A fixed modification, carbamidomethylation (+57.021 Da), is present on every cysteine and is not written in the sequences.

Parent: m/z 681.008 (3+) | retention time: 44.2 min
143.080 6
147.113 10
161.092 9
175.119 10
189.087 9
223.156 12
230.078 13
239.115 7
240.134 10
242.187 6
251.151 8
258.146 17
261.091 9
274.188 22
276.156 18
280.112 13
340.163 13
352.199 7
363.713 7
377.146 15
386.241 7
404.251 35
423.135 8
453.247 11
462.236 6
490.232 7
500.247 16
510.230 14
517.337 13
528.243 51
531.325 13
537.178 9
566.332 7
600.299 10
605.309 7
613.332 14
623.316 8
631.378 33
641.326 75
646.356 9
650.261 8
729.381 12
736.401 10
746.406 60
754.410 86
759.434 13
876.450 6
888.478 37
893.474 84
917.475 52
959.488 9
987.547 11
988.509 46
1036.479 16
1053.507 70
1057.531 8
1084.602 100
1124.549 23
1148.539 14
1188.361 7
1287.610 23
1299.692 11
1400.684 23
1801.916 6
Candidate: STTTHILYACFDNIKEK
Confidence in the match: very strong
PTMs: only the fixed ones
Molecular formula: C90H141N23O29S
Calculated mass: 2039.9986 Da
Cleavages seen: 14 of 16
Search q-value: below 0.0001
Source protein: Small ribosomal subunit protein uS7 (rpsG, A0A0B7GTV5)
Position in protein: 37-53
Fragment annotation:
m/z 147.11: y1
m/z 161.09: a2
m/z 189.09: b2
m/z 223.16: internal HI-CO
m/z 230.08: internal DN
m/z 239.12: internal TH
m/z 251.15: internal HI
m/z 258.15: y2-H2O
m/z 276.16: y2
m/z 340.16: internal TTH
m/z 352.20: internal THI
m/z 377.15: internal FDN
m/z 386.24: y3-H2O
m/z 404.25: y3
m/z 423.14: internal CFD
m/z 453.25: internal TTHI
m/z 490.23: internal FDNI
m/z 500.25: a5
m/z 510.23: b5-H2O
m/z 517.34: y4
m/z 528.24: b5
m/z 537.18: internal CFDN
m/z 613.33: a6
m/z 623.32: b6-H2O
m/z 631.38: y5
m/z 641.33: b6
m/z 729.38: y6-NH3
m/z 736.40: b7-H2O
m/z 746.41: y6
m/z 754.41: b7
m/z 876.45: y14²⁺
m/z 893.47: y7
m/z 917.48: b8
m/z 988.51: b9
m/z 1036.48: y8-NH3
m/z 1053.51: y8
m/z 1124.55: y9
m/z 1148.54: b10
m/z 1287.61: y10
m/z 1400.68: y11
Probable second peptide in the scan: LKMEIESQPVELDKVER (3+), giving y1 175.12, b2 242.19, y4 531.33, y5 646.36, y6 759.43, y7 888.48, b8 959.49, y8 987.55, y9 1084.60, y11 1299.69

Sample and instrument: Proteins were subjected to digestion with trypsin. Instrument: Q Exactive.